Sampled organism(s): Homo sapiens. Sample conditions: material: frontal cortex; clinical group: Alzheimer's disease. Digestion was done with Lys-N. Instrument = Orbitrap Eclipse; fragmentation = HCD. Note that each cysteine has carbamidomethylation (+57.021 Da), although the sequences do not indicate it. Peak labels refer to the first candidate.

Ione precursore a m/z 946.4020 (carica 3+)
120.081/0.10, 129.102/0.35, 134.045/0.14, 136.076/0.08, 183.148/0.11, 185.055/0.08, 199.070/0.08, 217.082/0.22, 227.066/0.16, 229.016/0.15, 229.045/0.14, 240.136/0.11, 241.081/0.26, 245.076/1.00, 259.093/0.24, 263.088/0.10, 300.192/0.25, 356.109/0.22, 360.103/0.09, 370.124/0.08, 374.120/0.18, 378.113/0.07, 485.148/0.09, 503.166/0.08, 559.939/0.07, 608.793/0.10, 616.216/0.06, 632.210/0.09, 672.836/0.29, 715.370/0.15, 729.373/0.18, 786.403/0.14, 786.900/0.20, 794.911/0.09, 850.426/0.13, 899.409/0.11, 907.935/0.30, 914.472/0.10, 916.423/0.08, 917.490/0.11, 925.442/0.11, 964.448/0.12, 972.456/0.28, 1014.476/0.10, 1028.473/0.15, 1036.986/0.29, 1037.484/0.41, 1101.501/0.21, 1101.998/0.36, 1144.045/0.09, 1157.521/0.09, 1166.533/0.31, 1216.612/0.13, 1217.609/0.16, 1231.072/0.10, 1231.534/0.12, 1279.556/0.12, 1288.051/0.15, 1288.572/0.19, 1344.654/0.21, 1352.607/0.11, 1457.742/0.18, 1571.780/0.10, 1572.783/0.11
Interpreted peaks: 134.045 (y(1) +D), 263.088 (y(2) +E), 378.113 (y(3) +D), 1216.612 (b(9)), 608.793 (b(9) 2+), 1344.654 (b(10) +Q), 672.836 (b(10) 2+), 1457.742 (b(11) +I), 729.373 (b(11) 2+), 1571.780 (b(12) +N), 786.403 (b(12) 2+), 850.426 (b(13) 2+ +Q), 907.935 (b(14) 2+ +D), 972.456 (b(15) 2+ +E), 1036.986 (b(16) 2+ +E), 1101.501 (b(17) 2+ +E), 1288.051 (b(20) 2+ +EED), 245.076 (y(2)-H2O), 360.103 (y(3)-H2O), 240.136 (b(2)-H2O), 899.409 (b(14)-NH3 2+), 1028.473 (b(16)-NH3 2+), 1157.521 (b(18)-NH3 2+), 1279.556 (b(20)-NH3 2+), 199.070 (int ES-H2O), 217.082 (int ES), 241.081 (int EE-H2O), 259.093 (int EE), 356.109 (int DEE-H2O), 374.120 (int DEE), 120.081 (imm. F), 136.076 (imm. Y), 786.900 (b(12) 2+ iso1), 1037.484 (b(16) 2+ iso1), 1101.998 (b(17) 2+ iso1), 1217.609 (b(9) iso1), 1572.783 (b(12) iso1)
Candidate: KESYELRYFQINQDEEEEEDED
Chance of being right: 99%
PTMs: none
Formula: C120H173N29O51
Precursor error: +0.2 ppm
Share of listed intensity explained: 67%
Bond coverage: 12 of 21
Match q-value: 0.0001
Source protein: Large ribosomal subunit protein eL22 (RPL22, P35268)
Protein positions: 107-128
Organism: Homo sapiens
Residues whose order the peaks leave open: K1-F9